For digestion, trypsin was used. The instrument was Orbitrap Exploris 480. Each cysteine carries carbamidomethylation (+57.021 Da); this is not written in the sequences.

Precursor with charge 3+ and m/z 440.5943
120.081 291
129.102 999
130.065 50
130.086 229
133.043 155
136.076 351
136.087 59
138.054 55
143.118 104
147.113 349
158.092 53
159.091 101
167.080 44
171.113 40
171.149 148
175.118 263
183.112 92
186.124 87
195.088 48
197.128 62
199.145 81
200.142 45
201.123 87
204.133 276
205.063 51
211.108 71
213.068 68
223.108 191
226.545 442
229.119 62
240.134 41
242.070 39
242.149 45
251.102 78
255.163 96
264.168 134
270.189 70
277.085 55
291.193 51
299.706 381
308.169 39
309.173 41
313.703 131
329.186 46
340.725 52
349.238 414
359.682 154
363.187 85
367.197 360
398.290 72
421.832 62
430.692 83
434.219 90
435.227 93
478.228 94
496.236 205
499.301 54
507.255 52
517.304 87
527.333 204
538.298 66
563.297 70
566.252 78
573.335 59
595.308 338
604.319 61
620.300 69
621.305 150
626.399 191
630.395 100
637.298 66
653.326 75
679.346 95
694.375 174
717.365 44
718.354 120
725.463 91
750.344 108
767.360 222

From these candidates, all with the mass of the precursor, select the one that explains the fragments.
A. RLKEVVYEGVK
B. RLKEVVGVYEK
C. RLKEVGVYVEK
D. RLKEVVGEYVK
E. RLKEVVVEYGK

E
The number of matched b and y ions is 10 for A, 10 for B, 8 for C, 10 for D and 13 for E.

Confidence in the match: 0.99
Peak identities: {"y1-H2O": 129.102, "y3": 367.197, "Y immonium": 136.076, "y1": 147.113, "y5": 595.308, "y2": 204.133, "y1-NH3": 130.086, "y4": 496.236, "b4": 527.333, "b5": 626.399, "y6": 694.375, "b4++": 264.168, "b5++": 313.703, "b4-H2O++": 255.163, "y4-H2O": 478.228, "b6": 725.463, "y2-H2O": 186.124, "b3": 398.290, "b2": 270.189, "y10-H2O++": 573.335, "y8+++": 308.169}